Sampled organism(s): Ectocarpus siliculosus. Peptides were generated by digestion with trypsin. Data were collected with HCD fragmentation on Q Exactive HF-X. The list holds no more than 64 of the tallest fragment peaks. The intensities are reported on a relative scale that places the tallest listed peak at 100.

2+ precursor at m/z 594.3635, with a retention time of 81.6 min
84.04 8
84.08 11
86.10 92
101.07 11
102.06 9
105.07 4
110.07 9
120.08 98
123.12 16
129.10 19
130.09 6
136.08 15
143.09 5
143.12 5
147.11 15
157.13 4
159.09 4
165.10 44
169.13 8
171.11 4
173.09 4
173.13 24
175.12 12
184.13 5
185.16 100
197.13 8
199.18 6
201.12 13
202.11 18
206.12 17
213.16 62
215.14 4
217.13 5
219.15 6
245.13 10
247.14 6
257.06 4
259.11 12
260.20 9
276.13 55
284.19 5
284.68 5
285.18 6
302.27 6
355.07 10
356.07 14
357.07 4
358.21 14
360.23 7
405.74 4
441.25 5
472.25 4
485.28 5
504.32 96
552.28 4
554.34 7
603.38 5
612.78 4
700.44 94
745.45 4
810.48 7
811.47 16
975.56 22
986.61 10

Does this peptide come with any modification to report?
No.

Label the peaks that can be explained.
y1 147.11 | y2 260.20 | y4 504.32 | y6 700.44 | y8 975.56 | b2 213.16 | b3 360.23 | y1-H2O 129.10 | y1-NH3 130.09 | y7-NH3 811.47 | a2 185.16 | int(PV-CO) 169.13 | int(PV) 197.13 | int(PF-CO) 217.13 | int(VF-CO) 219.15 | int(PF) 245.13 | int(VF) 247.14 | int(FQ) 276.13 | int(PFL) 358.21 | int(PVPF) 441.25 | int(VFQP) 472.25 | int(PVPFL) 554.34 | immonium Q-NH3 84.04 | immonium K-NH3 84.08 | immonium L/I 86.10 | immonium Q 101.07 | immonium F 120.08

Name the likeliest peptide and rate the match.
LVFQPVPFLK (confidence 0.99)

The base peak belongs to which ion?
m/z 185.16 represents a2, namely the first 2 residues (LV), charge 1+, minus CO.